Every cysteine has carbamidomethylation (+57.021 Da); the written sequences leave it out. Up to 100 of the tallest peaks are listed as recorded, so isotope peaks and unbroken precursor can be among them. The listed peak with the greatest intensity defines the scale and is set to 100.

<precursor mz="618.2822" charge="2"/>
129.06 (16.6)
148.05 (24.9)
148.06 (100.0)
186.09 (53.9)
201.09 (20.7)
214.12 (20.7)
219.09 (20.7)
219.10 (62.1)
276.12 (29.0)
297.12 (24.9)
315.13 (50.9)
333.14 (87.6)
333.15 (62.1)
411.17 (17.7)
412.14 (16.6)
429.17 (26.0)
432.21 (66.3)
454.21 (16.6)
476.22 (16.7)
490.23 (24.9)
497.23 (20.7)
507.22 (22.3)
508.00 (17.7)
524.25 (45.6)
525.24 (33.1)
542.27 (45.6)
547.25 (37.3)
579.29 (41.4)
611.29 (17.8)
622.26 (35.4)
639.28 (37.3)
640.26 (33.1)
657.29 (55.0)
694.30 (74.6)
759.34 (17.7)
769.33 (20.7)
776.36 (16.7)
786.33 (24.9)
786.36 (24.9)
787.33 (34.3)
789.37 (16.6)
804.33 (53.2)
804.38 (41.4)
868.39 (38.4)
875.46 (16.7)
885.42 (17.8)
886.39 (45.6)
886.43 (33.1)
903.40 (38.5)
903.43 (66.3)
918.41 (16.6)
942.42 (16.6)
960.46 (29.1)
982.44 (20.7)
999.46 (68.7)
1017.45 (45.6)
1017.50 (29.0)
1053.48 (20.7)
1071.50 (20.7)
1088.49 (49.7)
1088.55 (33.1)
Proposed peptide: EGQNLDFVGGAE (confidence 99%)
Formula: C52H78N14O21; Mass error: +2.6 ppm; Intensity explained: 65%; Backbone bonds with an ion: 9 of 11; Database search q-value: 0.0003; Protein: Large ribosomal subunit protein uL23 (rplW, P0ADZ2); Location: 89-100
Fragment ions: 148.06 (y1) | 186.09 (internal GQ) | 201.09 (y2-H2O) | 214.12 (internal VGG) | 219.10 (y2) | 276.12 (y3) | 297.12 (b3-H2O) | 315.13 (b3) | 333.14 (y4) | 411.17 (b4-H2O) | 412.14 (b4-NH3) | 429.17 (b4) | 432.21 (y5) | 524.25 (b5-H2O) | 525.24 (b5-NH3) | 542.27 (b5) | 579.29 (y6) | 639.28 (b6-H2O) | 640.26 (b6-NH3) | 657.29 (b6) | 694.30 (y7) | 786.33 (b7-H2O) | 787.33 (b7-NH3) | 789.37 (y8-H2O) | 885.42 (b8-H2O) | 886.39 (b8-NH3) | 903.43 (b8) | 942.42 (b9-H2O) | 960.46 (b9) | 999.46 (b10-H2O) | 1017.45 (b10) | 1071.50 (b11-NH3) | 1088.49 (b11)

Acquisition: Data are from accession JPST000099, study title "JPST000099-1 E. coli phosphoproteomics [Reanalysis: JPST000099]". Source organism: Escherichia coli. Sample conditions: extract: phosphopeptide enrichment. Peptides were generated by digestion with trypsin. Run on TripleTOF 5600.